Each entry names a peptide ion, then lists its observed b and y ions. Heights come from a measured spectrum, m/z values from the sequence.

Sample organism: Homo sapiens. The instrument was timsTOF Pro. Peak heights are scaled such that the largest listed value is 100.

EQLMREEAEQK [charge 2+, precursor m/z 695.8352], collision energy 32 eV
404.214 47 y3
475.251 46 y4
889.437 66 y7
916.419 23 b7
987.456 54 b8
1020.478 56 y8
1116.499 100 b9
1244.558 26 b10

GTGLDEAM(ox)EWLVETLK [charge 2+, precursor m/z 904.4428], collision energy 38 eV
216.098 67 b3
329.182 100 b4
361.245 76 y3
444.209 68 b5
490.287 70 y4
573.251 87 b6
589.356 76 y5
644.289 49 b7
702.440 69 y6
791.324 60 b8
888.519 45 y7
920.367 10 b9
1017.562 72 y8
1164.597 18 y9
1318.598 24 b12

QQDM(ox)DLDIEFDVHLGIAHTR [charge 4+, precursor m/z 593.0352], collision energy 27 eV
452.759 15 y8++
484.263 28 y4
502.293 80 y9++
559.807 92 y10++
597.347 34 y5
633.341 52 y11++
634.214 22 b5
654.368 38 y6
697.862 59 y12++
747.298 75 b6
754.404 100 y13++
767.452 60 y7
811.918 36 y14++
862.325 28 b7
868.460 66 y15++
904.511 43 y8

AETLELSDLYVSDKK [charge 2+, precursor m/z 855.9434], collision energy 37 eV
201.087 81 b2
302.135 62 b3
415.219 73 b4
657.345 72 b6
739.398 90 y6
744.377 71 b7
852.483 100 y7
972.488 79 b9
1296.668 31 y11
1409.752 28 y12